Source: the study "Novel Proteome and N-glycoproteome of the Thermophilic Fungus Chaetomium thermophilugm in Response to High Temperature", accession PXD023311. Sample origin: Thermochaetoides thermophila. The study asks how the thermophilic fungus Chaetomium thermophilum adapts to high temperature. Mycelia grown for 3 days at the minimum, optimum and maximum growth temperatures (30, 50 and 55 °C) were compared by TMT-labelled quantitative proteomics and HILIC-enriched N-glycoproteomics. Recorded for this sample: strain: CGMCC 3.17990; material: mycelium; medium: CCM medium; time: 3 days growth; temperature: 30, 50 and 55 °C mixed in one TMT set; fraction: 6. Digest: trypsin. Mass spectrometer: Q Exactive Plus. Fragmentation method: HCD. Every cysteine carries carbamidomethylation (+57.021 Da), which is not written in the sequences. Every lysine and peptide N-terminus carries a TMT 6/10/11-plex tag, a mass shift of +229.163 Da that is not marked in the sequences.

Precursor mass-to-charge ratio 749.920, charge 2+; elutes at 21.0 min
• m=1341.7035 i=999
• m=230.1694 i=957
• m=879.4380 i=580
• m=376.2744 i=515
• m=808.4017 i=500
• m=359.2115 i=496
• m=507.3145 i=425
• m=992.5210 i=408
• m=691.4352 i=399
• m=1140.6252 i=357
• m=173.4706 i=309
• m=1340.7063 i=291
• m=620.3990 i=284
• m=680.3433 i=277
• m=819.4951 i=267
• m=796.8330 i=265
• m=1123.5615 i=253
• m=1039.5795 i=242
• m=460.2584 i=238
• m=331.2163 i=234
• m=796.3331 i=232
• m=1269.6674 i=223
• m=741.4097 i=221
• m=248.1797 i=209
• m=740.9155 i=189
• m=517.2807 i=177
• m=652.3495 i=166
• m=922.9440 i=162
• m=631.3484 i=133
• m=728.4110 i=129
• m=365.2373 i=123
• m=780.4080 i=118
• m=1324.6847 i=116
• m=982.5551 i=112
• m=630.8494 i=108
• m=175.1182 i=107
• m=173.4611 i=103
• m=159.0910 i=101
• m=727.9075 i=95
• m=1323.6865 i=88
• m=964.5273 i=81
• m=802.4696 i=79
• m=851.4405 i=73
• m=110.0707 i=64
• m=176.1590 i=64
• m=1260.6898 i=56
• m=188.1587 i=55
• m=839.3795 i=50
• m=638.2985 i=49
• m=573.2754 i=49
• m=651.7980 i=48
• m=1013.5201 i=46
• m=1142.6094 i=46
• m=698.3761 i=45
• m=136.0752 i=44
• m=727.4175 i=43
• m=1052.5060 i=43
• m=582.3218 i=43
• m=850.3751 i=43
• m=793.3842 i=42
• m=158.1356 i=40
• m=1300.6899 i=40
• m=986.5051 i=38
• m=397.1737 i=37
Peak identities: {"230.17": "whole tag", "879.44": "b6", "376.27": "y1", "808.40": "b5", "359.21": "b1", "507.31": "y2", "992.52": "b7", "691.44": "y4", "1140.63": "y8", "620.40": "y3", "680.34": "b4", "819.50": "y5", "1123.56": "b8", "1039.58": "y7", "460.26": "b2", "331.22": "a1", "741.41": "parent-17(2+)", "740.92": "parent-18(2+)", "517.28": "b3", "652.35": "a4", "780.41": "a5", "982.56": "y6", "964.53": "a7", "802.47": "y5-17", "851.44": "a6", "136.08": "imm Y"}
Suggested sequence: ETGYQALMK
Confidence: very strong, 99%
Formula: C61[13C]8H113N13[15N]2O19S
Cleavages seen: 8 of 8
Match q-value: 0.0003
From protein: Putative ER to golgi transport protein (CTHT_0017030, G0S2F3)
Species: Chaetomium thermophilum
Neutral mass: 1497.825 Da
Order not fixed by the main ion series: none